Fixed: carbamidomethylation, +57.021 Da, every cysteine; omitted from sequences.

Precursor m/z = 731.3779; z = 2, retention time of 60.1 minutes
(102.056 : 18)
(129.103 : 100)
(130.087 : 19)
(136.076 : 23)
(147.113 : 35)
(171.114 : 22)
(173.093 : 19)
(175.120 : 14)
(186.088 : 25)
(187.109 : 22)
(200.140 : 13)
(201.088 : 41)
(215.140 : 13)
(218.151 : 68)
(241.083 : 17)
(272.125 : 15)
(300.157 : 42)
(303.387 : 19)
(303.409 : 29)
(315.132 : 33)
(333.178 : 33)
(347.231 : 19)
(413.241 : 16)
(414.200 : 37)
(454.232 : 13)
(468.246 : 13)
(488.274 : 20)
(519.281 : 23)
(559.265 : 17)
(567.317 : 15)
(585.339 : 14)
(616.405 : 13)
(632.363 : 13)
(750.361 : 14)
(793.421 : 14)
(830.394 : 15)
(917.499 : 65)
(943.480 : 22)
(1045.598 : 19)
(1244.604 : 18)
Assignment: AETDKGEVISVDAK (99%)
Explained intensity: 52%
Bond coverage: 8 of 13
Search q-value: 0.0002
Measured neutral mass: 1460.741 Da
Peptide ends: one end was not made by the enzyme
Order not fixed by the main ion series: A1-E2, T3-D4, G6-V8, S10-V11
Peak identities: 102.056 E immonium, 129.103 y1-H2O, 130.087 y1-NH3, 147.113 y1, 173.093 a2, 200.140 y2-H2O, 201.088 b2, 218.151 y2, 333.178 y3, 519.281 y5, 632.363 y6, 830.394 b8, 917.499 y9, 943.480 b9, 1045.598 y10, 1244.604 b12

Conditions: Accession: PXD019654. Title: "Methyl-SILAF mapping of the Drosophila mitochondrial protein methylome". The sample was obtained from Drosophila melanogaster. Digestion enzyme: trypsin. The method of fragmentation was HCD.